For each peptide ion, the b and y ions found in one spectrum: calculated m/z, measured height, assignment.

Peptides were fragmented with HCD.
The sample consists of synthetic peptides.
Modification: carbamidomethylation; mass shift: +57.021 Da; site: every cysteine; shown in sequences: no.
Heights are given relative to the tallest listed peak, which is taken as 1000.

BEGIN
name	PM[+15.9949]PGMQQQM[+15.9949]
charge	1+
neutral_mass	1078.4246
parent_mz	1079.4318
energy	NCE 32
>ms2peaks
{835.344, 1000} y7
{245.095, 320} b2
{399.170, 140} b4
{658.269, 140} b6
{786.327, 100} b7
{914.386, 100} b8
{530.210, 80} b5
{422.170, 70} y3
{294.112, 60} y2
END

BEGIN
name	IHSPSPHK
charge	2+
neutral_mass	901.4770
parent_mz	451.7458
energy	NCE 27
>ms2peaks
{147.113, 1000} y1
{652.341, 890} y6
{251.150, 790} b2
{395.204, 500} y7^2
{565.309, 300} y5
{338.182, 230} b3
{381.224, 170} y3
{378.693, 80} b7^2
{284.172, 60} y2
{756.379, 60} b7
{468.257, 30} y4
END

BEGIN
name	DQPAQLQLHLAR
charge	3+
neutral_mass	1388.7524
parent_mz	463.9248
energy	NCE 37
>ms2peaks
{737.442, 1000} y6
{850.526, 930} y7
{496.299, 870} y4
{609.383, 770} y5
{175.119, 500} y1
{359.240, 480} y3
{244.093, 440} b2
{978.584, 430} y8
{1049.621, 390} y9
{246.156, 340} y2
{248.653, 160} y4^2
{525.314, 120} y9^2
{425.767, 100} y7^2
{573.841, 100} y10^2
{305.195, 70} y5^2
{489.796, 40} y8^2
{369.224, 30} y6^2
END

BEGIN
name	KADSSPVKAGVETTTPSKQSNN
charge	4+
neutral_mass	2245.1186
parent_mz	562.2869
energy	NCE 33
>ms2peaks
{387.691, 1000} y7^2
{774.374, 1000} y7
{133.061, 440} y1
{685.352, 320} b7
{489.230, 290} b5
{585.312, 260} b12^2
{686.359, 230} b14^2
{520.790, 210} b11^2
{635.836, 160} b13^2
{438.215, 100} y8^2
{590.289, 90} y5
{315.166, 70} b3
{813.446, 70} b8
{875.422, 70} y8
{200.139, 60} b2
{667.348, 60} b20^3
{247.104, 50} y2
{736.883, 50} b15^2
{402.198, 40} b4
{442.745, 40} b9^2
{462.194, 40} y4
{293.645, 30} b6^2
{334.136, 30} y3
{424.226, 30} b13^3
{705.362, 30} b21^3
{884.484, 30} b9
{390.544, 20} b12^3
END

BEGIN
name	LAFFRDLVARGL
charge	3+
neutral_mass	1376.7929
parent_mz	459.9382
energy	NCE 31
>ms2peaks
{597.343, 1000} y10^2
{632.862, 900} y11^2
{523.809, 140} y9^2
{185.128, 100} b2
{416.262, 70} y4
{628.414, 50} y6
{515.330, 40} y5
{132.102, 30} y1
{743.441, 30} y7
{189.123, 20} y2
{450.275, 20} y8^2
{750.393, 10} b6
END

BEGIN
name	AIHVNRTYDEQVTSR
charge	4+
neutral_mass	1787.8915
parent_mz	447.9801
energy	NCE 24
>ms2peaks
{363.199, 1000} y3
{664.323, 480} b11^2
{600.294, 470} b10^2
{462.267, 360} y4
{535.773, 350} b9^2
{262.151, 170} y2
{322.187, 80} b3
{175.119, 60} y1
{182.103, 50} y3^2
{231.637, 30} y4^2
{319.175, 30} b8^3
{421.256, 30} b4
{478.259, 30} b8^2
{1199.580, 30} b10
{185.128, 20} b2
{396.727, 20} b7^2
{509.923, 20} b13^3
{535.597, 20} y13^3
{590.326, 20} y5
{357.517, 10} b9^3
{713.857, 10} b12^2
END

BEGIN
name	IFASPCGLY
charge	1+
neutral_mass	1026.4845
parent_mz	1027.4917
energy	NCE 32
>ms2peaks
{609.270, 1000} y5
{261.160, 240} b2
{512.217, 160} y4
{696.302, 130} y6
{332.197, 120} b3
{419.229, 50} b4
{182.081, 40} y1
{295.165, 40} y2
{733.334, 40} b7
{516.282, 20} b5
{846.418, 20} b8
{676.312, 10} b6
END

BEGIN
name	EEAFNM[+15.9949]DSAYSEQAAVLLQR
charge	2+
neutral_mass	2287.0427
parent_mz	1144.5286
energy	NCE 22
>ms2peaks
{529.346, 1000} y4
{1114.621, 630} y10
{416.262, 490} y3
{1277.685, 420} y11
{628.414, 320} y5
{1759.712, 310} b16
{303.178, 280} y2
{979.967, 280} y17^2
{1015.486, 250} y18^2
{699.451, 220} y6
{770.488, 220} y7
{898.547, 210} y8
{1174.436, 210} b10
{175.119, 200} y1
{906.433, 200} y16^2
{1435.754, 180} y13
{1550.781, 150} y14
{1660.643, 90} b15
{1348.722, 80} y12
{1027.589, 70} y9
{1589.606, 60} b14
{1697.816, 60} y15
{1872.796, 60} b17
END